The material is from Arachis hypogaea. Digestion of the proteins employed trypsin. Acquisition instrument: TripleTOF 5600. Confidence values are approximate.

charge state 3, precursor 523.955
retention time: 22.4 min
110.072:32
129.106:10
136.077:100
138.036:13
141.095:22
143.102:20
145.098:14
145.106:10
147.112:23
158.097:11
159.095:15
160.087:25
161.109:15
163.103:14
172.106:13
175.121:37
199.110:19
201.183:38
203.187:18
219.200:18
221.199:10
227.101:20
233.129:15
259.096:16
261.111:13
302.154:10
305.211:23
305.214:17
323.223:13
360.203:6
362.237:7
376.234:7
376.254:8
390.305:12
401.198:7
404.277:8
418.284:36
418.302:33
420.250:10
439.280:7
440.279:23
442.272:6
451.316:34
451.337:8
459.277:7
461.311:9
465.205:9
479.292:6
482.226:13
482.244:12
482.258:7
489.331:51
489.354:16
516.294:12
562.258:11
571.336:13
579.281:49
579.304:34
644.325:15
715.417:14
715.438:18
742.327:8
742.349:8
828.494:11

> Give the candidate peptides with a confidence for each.
- (+304.21)-IAPELYPYGSR (confidence 99%)

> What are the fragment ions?
136.08 Imm-Y, 158.10 y1-NH3, 175.12 y1, 302.15 y3-NH3, 305.21 tag ion, 390.31 a1, 418.30 b1, 465.21 y4-NH3, 482.24 y4, 489.33 b2, 562.26 y5-NH3, 579.28 y5, 715.44 b4, 742.35 y6

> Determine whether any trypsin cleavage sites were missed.
Zero missed sites.